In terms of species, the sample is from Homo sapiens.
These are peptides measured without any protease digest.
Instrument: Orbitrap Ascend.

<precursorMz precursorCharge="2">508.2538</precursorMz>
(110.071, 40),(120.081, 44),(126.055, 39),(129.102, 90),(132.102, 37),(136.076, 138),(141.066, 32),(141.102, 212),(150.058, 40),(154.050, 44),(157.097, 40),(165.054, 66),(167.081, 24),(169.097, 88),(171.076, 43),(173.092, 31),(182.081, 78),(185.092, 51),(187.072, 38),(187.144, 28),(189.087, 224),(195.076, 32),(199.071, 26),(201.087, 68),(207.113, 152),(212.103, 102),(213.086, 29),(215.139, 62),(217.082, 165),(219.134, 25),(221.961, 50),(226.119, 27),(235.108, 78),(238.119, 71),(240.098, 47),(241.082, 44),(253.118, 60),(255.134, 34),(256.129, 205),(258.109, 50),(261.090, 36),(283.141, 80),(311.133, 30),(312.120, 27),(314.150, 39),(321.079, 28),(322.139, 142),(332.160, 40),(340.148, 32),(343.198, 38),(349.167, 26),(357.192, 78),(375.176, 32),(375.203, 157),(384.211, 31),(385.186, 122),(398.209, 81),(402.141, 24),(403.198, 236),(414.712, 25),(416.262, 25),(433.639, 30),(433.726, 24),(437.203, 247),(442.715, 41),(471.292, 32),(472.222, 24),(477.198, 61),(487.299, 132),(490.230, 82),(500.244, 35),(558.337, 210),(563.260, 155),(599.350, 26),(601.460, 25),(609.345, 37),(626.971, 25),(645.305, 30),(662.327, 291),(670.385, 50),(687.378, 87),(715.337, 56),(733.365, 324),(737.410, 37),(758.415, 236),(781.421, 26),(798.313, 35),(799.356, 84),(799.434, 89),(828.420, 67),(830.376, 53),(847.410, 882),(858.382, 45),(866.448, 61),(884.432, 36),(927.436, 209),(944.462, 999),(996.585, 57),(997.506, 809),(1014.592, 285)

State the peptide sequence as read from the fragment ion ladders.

In neutral form, the 2+ precursor at m/z 508.2538 has a mass of 1014.493 Da.

y ladder, read from the C-terminal end, beginning with water plus a proton (19.018):
y1 150.058: +131.040 = M
y 563.260: +413.202 = an open gap
y 662.327: +99.067 = V
y 733.365: +71.038 = A
y 847.410: +114.045 = N
y 944.462: +97.052 = P
Remainder from the last y ion to MH+: 71.04 = A

b series (read from the N-terminus; start 1.007, a proton):
b2 169.097: +168.090 = a gap that may be A + P (this step gives no order)
b3 283.141: +114.044 = N
b 609.345: +326.204 = an open gap
b 737.410: +128.065 = Q
b 866.448: +129.038 = E
From the last b ion up to MH+ less water: 131.04 = M

Between the cleavages of b 609.345 and y 563.260, by the precursor mass: 156.10 = R

Matched to APNAVRQEM, 1014.492 Da calc.

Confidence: very high, 99%
Fragment ions: 944.462 (y8), 847.410 (y7), 733.365 (y6), 662.327 (y5), 141.102 (a2), 927.436 (y8-NH3), 563.260 (y4), 169.097 (b2), 283.141 (b3), 866.448 (b8), 830.376 (y7-NH3), 150.058 (y1), 609.345 (b6), 737.410 (b7), 261.090 (y2-H2O), 645.305 (y5-NH3), 433.726 (b8(2+))
Likely interfering peptide: QEAEAAQRL, charge 2, m/z 508.26; its peaks: 132.102 (y1), 258.109 (b2), 416.262 (y3), 487.299 (y4), 558.337 (y5), 687.378 (y6), 758.415 (y7)